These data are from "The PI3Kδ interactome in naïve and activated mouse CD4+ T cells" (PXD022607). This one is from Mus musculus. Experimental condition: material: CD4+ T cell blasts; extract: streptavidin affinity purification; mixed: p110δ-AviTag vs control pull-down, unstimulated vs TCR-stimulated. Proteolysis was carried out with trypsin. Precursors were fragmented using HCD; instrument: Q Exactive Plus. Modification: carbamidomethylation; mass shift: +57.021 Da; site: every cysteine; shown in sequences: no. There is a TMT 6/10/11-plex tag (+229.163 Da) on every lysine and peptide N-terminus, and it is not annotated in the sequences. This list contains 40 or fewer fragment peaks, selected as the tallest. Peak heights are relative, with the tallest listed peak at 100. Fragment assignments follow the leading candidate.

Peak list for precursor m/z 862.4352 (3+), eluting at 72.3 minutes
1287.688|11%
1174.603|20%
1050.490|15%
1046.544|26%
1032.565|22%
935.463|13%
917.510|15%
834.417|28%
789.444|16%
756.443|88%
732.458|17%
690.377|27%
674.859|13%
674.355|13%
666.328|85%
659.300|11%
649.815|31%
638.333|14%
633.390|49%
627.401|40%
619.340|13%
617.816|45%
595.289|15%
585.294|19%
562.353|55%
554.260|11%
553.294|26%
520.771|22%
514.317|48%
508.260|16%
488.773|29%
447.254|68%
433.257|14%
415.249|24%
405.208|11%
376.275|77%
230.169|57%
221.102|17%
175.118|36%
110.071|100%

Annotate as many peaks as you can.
{"175.118": "y1 +R", "405.208": "y3 +TE", "619.340": "y5 +TL", "690.377": "y6 +A", "789.444": "y7 +V", "917.510": "y8 +Q", "1046.544": "y9 +E", "1174.603": "y10 +Q", "1287.688": "y11 +L", "415.249": "b2 +NA", "514.317": "b3 +V", "627.401": "b4 +L", "756.443": "b5 +E", "447.254": "b6(2+) +H", "520.771": "b7(2+) +M(+15.99)", "585.294": "b8(2+) +E", "649.815": "b9(2+) +E", "110.071": "H immonium", "230.169": "intact tag"}

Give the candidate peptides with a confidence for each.
- NAVLEHM(+15.99)EELQEQVATLTER	99%

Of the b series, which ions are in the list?
b2, b3, b4, b5, b6, b7, b8 and b9.

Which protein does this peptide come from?
Formin-like protein 1 (Fmnl1, Q9JL26), residues 394 to 413.

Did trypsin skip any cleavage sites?
Zero.

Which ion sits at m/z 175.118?
Peak m/z 175.118 -> y1: the last residue (R), charge 1+.